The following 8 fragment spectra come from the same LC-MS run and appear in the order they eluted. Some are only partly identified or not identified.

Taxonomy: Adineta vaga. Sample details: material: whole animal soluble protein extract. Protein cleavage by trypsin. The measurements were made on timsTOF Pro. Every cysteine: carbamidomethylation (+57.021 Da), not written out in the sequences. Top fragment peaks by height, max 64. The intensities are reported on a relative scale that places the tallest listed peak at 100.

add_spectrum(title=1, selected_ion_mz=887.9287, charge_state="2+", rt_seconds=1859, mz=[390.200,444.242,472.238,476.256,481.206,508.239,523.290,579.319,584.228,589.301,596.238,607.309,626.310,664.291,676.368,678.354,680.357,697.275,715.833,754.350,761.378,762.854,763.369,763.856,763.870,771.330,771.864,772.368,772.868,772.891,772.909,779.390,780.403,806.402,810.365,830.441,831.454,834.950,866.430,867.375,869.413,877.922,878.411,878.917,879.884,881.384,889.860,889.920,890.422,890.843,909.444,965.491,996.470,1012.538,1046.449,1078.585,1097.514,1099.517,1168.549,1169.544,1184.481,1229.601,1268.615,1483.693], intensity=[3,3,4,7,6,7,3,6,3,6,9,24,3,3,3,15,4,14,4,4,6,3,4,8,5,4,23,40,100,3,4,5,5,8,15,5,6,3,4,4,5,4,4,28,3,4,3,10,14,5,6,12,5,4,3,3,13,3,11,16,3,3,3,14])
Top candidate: no reliable match
Measured neutral mass: 1773.843 Da

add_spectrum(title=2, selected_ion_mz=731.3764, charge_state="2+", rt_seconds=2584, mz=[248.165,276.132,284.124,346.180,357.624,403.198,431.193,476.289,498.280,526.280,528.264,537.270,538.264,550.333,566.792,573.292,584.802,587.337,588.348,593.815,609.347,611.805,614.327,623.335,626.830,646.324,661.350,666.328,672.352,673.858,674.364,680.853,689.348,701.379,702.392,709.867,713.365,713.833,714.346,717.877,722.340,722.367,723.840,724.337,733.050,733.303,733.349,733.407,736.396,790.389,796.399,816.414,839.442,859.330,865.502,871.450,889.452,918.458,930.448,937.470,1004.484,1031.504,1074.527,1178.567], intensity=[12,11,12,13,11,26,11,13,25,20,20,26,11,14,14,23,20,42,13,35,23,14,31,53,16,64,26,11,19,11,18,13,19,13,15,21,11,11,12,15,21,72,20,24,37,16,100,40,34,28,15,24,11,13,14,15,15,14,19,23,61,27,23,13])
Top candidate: not identified
Measured neutral mass: 1460.738 Da
Several fragments fit a peptide of similar m/z: GPEFTNDNPLETK [z=2] - b3 284.124, b4 431.193, y5 587.337, y6 701.379, y7 816.414, y8 930.448, y9 1031.504, y10 1178.567

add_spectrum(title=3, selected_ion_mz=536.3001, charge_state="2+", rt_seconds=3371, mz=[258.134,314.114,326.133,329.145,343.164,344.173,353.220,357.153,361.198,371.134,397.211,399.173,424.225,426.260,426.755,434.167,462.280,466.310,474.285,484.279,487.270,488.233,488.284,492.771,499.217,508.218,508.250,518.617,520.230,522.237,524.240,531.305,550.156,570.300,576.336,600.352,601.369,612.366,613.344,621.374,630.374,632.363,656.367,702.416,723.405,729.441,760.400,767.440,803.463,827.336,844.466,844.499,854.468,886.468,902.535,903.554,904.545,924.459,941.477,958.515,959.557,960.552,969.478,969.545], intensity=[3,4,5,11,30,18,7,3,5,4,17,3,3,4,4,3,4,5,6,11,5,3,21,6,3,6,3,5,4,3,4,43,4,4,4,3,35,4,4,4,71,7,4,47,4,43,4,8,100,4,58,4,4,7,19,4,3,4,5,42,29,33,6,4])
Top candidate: INDVVGLWR
Estimated probability: 99%
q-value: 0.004
Measured neutral mass: 1070.586 Da
Assigned peaks:
| m/z | ion |
|---|---|
| 361.198 | y2 |
| 474.285 | y3 |
| 531.305 | y4 |
| 630.374 | y5 |
| 729.441 | y6 |
| 844.466 | y7 |
| 958.515 | y8 |
| 343.164 | b3 |
| 344.173 | y2-NH3 |
| 613.344 | y5-NH3 |
| 941.477 | y8-NH3 |
| 326.133 | b3-NH3 |
| 424.225 | b4-H2O |
| 329.145 | int NDV |

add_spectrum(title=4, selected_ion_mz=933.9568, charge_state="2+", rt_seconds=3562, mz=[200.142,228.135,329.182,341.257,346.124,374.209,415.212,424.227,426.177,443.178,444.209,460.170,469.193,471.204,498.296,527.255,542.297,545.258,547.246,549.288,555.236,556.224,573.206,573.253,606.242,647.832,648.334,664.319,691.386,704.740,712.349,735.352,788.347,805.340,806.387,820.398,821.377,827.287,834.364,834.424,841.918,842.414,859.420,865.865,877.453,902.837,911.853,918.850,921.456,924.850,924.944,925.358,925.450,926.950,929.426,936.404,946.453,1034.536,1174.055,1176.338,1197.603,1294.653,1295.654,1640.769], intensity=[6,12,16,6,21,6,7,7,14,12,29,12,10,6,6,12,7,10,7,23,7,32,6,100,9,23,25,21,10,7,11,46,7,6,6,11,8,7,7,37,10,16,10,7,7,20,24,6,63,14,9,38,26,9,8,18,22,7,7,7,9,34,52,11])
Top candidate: unknown
Measured neutral mass: 1865.899 Da

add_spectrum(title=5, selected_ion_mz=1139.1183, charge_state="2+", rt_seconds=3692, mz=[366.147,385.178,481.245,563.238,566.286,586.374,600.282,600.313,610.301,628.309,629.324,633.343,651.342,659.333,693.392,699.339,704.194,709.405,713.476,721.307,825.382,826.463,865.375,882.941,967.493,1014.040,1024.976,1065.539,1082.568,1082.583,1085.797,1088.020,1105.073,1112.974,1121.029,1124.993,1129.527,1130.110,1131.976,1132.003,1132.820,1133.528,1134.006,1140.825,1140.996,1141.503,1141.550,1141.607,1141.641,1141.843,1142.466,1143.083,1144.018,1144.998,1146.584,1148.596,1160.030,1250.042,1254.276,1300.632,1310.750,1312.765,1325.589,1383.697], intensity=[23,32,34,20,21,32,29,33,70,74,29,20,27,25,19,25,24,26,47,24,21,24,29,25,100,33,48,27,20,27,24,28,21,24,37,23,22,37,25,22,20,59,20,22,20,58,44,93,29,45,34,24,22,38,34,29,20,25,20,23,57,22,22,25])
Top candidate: no confident match
Measured neutral mass: 2276.222 Da

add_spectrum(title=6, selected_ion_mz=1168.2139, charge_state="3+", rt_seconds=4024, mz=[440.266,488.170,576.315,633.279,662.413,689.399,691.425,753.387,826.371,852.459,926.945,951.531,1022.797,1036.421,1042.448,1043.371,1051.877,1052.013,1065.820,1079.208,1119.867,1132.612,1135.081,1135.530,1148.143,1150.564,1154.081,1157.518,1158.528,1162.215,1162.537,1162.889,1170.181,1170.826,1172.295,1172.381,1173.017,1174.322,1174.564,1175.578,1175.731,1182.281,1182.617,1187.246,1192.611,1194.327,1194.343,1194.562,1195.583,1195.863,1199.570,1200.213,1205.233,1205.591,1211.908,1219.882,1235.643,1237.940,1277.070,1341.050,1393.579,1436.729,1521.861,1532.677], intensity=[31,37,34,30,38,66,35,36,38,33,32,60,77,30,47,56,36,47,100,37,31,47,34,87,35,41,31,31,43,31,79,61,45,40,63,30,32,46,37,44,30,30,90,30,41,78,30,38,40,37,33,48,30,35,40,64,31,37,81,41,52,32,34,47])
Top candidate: no confident match
Measured neutral mass: 3501.620 Da

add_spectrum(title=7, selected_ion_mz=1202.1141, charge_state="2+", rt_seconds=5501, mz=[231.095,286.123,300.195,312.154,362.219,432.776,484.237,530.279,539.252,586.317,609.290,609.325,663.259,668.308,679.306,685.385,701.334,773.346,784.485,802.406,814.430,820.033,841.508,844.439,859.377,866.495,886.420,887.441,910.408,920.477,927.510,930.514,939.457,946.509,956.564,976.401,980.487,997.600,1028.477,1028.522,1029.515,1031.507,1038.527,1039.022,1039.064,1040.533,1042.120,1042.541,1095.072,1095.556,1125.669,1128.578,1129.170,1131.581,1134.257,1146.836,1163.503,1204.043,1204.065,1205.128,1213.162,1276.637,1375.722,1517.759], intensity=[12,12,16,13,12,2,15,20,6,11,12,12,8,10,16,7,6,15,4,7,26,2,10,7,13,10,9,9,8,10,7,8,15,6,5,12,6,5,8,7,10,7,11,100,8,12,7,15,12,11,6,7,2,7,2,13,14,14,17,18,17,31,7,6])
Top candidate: no peptide assigned
Measured neutral mass: 2402.214 Da

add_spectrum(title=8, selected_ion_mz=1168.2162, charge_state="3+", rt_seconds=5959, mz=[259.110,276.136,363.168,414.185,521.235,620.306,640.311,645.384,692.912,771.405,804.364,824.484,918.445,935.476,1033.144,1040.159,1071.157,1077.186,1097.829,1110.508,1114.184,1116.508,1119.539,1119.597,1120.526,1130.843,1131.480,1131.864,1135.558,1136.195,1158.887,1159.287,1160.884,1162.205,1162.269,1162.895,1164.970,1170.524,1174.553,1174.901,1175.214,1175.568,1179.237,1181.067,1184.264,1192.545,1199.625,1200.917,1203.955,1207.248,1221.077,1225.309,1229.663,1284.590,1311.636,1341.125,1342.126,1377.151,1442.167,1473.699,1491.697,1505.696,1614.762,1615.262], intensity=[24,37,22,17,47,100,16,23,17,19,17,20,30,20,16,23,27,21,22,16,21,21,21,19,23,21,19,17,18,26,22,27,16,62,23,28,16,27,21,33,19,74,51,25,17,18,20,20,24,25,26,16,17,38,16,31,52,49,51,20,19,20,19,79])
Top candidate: no reliable match
Measured neutral mass: 3501.627 Da